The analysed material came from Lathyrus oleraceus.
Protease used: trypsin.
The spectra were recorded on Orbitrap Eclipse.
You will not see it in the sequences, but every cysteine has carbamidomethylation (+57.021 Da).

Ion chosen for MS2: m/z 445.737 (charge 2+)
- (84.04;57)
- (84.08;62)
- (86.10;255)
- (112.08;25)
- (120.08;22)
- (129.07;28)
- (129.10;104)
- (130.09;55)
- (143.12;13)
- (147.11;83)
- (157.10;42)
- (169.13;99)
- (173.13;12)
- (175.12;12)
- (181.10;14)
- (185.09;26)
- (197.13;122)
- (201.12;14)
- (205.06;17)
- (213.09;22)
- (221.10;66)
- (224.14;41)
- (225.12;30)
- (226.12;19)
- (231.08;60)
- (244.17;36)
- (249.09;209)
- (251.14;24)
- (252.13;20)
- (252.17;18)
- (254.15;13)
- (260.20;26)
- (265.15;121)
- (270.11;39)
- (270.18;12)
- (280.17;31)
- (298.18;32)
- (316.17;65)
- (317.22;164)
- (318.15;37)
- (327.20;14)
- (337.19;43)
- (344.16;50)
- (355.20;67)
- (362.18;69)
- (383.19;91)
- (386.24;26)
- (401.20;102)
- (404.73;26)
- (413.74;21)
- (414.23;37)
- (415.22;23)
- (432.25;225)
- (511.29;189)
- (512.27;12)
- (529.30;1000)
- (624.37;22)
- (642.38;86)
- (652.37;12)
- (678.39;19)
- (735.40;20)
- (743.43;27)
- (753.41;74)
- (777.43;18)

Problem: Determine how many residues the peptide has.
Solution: A total of 8 residues.

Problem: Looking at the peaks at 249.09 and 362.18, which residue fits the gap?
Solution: Taking the difference yields 113.09, in agreement with leucine or isoleucine (L/I), residue mass 113.08.

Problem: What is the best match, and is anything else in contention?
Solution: M[Oxidation]TIPN[Deamidated]GLK - 99%

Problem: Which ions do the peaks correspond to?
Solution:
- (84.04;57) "?"
- (84.08;62) "Imm-K-NH3"
- (86.10;255) "Imm-L/I"
- (112.08;25) "?"
- (120.08;22) "?"
- (129.07;28) "?"
- (129.10;104) "y1-H2O"
- (130.09;55) "y1-NH3"
- (143.12;13) "?"
- (147.11;83) "y1"
- (157.10;42) "?"
- (169.13;99) "?"
- (173.13;12) "?"
- (175.12;12) "?"
- (181.10;14) "?"
- (185.09;26) "b2-CH4SO"
- (197.13;122) "?"
- (201.12;14) "?"
- (205.06;17) "?"
- (213.09;22) "internal-PN[Deamidated]"
- (221.10;66) "a2"
- (224.14;41) "?"
- (225.12;30) "?"
- (226.12;19) "?"
- (231.08;60) "b2-H2O"
- (244.17;36) "?"
- (249.09;209) "b2"
- (251.14;24) "?"
- (252.13;20) "?"
- (252.17;18) "?"
- (254.15;13) "?"
- (260.20;26) "y2"
- (265.15;121) "y5²⁺"
- (270.11;39) "internal-PN[Deamidated]G"
- (270.18;12) "?"
- (280.17;31) "?"
- (298.18;32) "b3-CH4SO"
- (316.17;65) "?"
- (317.22;164) "y3"
- (318.15;37) "?"
- (327.20;14) "?"
- (337.19;43) "?"
- (344.16;50) "b3-H2O"
- (355.20;67) "?"
- (362.18;69) "b3"
- (383.19;91) "internal-IPN[Deamidated]G"
- (386.24;26) "?"
- (401.20;102) "?"
- (404.73;26) "?"
- (413.74;21) "p-CH4SO²⁺"
- (414.23;37) "y4-H2O"
- (415.22;23) "y4-NH3"
- (432.25;225) "y4"
- (511.29;189) "?"
- (512.27;12) "y5-NH3"
- (529.30;1000) "y5"
- (624.37;22) "?"
- (642.38;86) "y6"
- (652.37;12) "?"
- (678.39;19) "?"
- (735.40;20) "?"
- (743.43;27) "y7"
- (753.41;74) "?"
- (777.43;18) "?"

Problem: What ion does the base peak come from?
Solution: The annotation at m/z 529.30 is y5, which stands for the last 5 residues (PNGLK), charge 1+.